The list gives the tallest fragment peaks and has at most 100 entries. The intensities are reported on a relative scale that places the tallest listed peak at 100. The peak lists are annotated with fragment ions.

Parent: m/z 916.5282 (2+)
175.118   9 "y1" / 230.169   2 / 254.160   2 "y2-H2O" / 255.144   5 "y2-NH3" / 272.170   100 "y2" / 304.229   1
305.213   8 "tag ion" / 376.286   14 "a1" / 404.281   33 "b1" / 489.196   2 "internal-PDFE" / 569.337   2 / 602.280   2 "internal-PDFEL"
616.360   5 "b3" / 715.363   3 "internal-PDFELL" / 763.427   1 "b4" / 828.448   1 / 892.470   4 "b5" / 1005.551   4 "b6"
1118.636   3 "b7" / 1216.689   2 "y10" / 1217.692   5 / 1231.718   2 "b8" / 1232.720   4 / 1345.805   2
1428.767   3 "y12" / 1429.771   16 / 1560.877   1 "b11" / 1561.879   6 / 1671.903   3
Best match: [TMTpro]-VPDFELLLLTDPR
Estimated probability: 99%
Molecular formula: C79[13C]7H139N17[15N]2O24 | Error: +0.1 ppm | Share of listed intensity explained: 83% | Cleavages seen: 9 of 12 | From protein: Myozenin-2 (Myoz2, Q9JJW5) | Neutral mass: 1831.042 Da | Order not shown by the fragments: P2-D3, L9-D11

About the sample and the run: Source organism: Mus musculus. The sample: strain: C57BL/6J; genotype: wild type; mixed in run: ages 6, 15, 24 and 30 months. The peptides come from proteins digested with trypsin. The spectra were recorded on Orbitrap Fusion Lumos.